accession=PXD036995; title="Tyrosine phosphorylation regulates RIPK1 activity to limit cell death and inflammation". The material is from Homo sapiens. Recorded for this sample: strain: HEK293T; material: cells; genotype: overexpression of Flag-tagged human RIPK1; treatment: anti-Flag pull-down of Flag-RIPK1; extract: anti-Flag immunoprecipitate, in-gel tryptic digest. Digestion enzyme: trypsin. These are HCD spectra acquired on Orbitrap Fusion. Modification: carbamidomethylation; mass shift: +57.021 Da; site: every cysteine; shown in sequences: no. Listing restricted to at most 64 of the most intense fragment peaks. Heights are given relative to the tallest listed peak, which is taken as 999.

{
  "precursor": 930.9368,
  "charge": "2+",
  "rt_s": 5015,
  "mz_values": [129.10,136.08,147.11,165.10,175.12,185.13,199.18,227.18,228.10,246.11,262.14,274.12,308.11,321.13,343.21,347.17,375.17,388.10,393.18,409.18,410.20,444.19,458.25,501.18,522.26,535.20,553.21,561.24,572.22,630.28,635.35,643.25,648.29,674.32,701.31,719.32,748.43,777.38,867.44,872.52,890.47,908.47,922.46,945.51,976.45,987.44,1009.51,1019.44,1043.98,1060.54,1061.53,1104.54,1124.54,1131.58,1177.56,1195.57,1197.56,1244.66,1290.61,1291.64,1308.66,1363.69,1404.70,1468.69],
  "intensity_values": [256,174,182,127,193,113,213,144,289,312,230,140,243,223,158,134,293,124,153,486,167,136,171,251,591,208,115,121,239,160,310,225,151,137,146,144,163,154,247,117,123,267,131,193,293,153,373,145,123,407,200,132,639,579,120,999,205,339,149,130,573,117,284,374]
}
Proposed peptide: SGTFCLADTCLLLM(ox)DK [0.99]
Chemical formula: C78H129N19O27S3
Share of listed intensity explained: 61%
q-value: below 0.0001
Protein's organism: Homo sapiens
Order taken from the database: S1-T3
Peak identities: 129.10 [y1-18] | 147.11 [y1] | 185.13 [internal LA] | 199.18 [internal LL-28] | 227.18 [internal LL] | 228.10 [b3-18] | 246.11 [b3] | 262.14 [y2] | 274.12 [internal CL] | 308.11 [internal FC] | 375.17 [b4-18] | 393.18 [b4] | 409.18 [y3] | 522.26 [y4] | 535.20 [b5-18] | 553.21 [b5] | 635.35 [y5] | 648.29 [b6-18] | 719.32 [b7-18] | 748.43 [y6] | 908.47 [y7] | 945.51 [y8-64] | 1009.51 [y8] | 1124.54 [y9] | 1131.58 [y10-64] | 1177.56 [y10-18] | 1195.57 [y10] | 1244.66 [y11-64] | 1291.64 [y11-17] | 1308.66 [y11] | 1468.69 [y12]